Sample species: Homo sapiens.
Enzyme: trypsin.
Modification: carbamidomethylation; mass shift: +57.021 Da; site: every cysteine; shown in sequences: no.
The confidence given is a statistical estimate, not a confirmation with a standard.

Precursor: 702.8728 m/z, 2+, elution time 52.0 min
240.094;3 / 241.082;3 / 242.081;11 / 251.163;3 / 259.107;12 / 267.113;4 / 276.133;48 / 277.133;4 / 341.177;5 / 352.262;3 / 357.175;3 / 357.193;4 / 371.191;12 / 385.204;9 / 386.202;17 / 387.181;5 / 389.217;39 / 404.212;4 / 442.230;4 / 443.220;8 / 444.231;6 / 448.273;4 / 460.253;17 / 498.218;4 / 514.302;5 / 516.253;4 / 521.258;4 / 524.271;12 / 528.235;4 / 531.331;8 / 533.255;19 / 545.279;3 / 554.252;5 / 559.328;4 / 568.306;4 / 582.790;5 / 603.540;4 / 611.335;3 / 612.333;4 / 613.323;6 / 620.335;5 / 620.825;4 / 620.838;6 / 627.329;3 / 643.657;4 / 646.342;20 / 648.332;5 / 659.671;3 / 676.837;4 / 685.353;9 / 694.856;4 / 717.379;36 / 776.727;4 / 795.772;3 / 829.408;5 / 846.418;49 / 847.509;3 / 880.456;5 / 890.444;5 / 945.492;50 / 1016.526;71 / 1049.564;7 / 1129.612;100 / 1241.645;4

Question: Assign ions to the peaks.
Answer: 1129.61: y10; 1016.53: y9; 945.49: y8; 846.42: y7; 276.13: b2; 389.22: b3; 717.38: y6; 646.34: y5; 533.26: y4; 460.25: b4; 386.20: y3-H2O; 371.19: internal LEQ; 259.11: b2-NH3; 531.33: a5; 620.84: y11-H2O 2+ isotope; 620.34: y11-H2O 2+; 829.41: y7-NH3; 387.18: y3-NH3; 442.23: internal ALEQ; 620.83: y11-NH3 2+; 559.33: b5; 404.21: y3

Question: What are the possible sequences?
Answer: FQLAVEALEQEK
Conf.: 99%
Could also be: nothing close

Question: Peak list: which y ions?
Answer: y3, y4, y5, y6, y7, y8, y9 and y10.

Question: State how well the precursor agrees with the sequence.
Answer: Compared with the calculated m/z (702.8721), the error amounts to +1.0 ppm.

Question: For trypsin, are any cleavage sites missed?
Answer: None present.

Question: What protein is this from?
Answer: Nestin (NES, P48681), residues 260 to 271.